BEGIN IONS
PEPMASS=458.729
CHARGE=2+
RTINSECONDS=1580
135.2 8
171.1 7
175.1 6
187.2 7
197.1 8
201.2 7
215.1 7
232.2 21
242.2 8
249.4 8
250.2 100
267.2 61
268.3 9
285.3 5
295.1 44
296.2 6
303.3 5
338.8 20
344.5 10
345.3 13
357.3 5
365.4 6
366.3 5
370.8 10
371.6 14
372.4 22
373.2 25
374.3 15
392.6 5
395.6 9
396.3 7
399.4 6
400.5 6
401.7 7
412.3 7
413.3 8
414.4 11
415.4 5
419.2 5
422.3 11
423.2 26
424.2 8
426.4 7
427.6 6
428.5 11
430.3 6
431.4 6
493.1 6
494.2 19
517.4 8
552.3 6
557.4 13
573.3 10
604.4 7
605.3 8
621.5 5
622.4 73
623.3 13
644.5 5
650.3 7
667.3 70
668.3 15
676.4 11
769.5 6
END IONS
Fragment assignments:
* 135.2 = y1-H2O
* 232.2 = y2-H2O
* 250.2 = y2
* 267.2 = a2
* 295.1 = b2
* 423.2 = b3
* 424.2 = b3 isotope
* 494.2 = y4
* 552.3 = b4
* 604.4 = y5-H2O
* 605.3 = y5-NH3
* 622.4 = y5
* 623.3 = y5 isotope
* 650.3 = b5-NH3
* 667.3 = b5
* 668.3 = b5 isotope
* 769.5 = y6
Top candidate: FFQEDPK[+6.0201]
Confidence: 99%
Formula: C37[13C]6H59N9O13 | From protein: V-type proton ATPase subunit H (VMA13, P41807) | Species: Saccharomyces cerevisiae | Residues the ladder does not order: P6-K7

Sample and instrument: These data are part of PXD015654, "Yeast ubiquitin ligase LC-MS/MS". The analysed material came from Saccharomyces cerevisiae. SILAC light/heavy Lys/Arg cultures mixed 1:1, glass-bead lysis under denaturing conditions, Ni-NTA enrichment of ubiquitin conjugates, 10% SDS-PAGE gel slices, in-gel trypsin digestion; LC-MS/MS on LTQ Orbitrap Velos. Conditions of this sample: material: cells; medium: synthetic complete medium (SILAC light/heavy); time: early logarithmic phase. Proteolytic enzyme: trypsin. Precursors were fragmented using CID; instrument: LTQ Orbitrap Velos. Fragment tolerance: 0.5 m/z.